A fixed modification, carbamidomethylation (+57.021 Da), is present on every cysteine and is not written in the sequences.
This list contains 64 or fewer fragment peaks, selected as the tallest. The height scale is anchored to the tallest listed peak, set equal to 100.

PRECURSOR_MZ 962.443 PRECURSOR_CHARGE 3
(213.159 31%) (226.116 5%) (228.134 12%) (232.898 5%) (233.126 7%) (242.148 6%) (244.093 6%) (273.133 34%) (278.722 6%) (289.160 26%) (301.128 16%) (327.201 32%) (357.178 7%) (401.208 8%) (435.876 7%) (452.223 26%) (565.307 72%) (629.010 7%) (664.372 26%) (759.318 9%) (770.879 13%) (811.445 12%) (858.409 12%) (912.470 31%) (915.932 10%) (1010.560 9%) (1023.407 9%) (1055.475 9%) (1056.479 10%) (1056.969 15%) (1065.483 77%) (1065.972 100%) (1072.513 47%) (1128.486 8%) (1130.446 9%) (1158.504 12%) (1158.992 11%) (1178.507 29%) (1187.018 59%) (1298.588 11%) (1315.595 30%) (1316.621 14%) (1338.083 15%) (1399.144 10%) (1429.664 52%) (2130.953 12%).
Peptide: VINWGGEPSDDGTKNQDCTFVLYGGR (near certain)
Molecular formula: C124H185N35O43S
Theoretical neutral mass: 2884.3086 Da
Cleavages seen: 15 of 25
Neutral mass: 2884.307 Da
Annotated peaks:
- 213.159: b2
- 228.134: int(IN)
- 244.093: int(QD)
- 273.133: int(NW-28)
- 289.160: y3
- 301.128: int(NW)
- 327.201: b3
- 452.223: y4
- 565.307: y5
- 664.372: y6
- 811.445: y7
- 858.409: y15(2+)
- 915.932: y16(2+)
- 1055.475: b10
- 1056.479: y19-18(2+)
- 1056.969: y19-17(2+)
- 1065.483: y19(2+)
- 1072.513: y9
- 1158.504: y21(2+)
- 1178.507: y22-17(2+)
- 1187.018: y22(2+)
- 1298.588: y11-17
- 1315.595: y11
- 1429.664: y12

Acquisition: Organism of origin: Mytilus edulis. Conditions of this sample: material: digestive gland mitochondria; extract: phosphoprotein enrichment; treatment: hypoxia-reoxygenation (10 min anoxia, 15 min reoxygenation). The peptides result from digestion with trypsin. Instrument of acquisition: Q Exactive.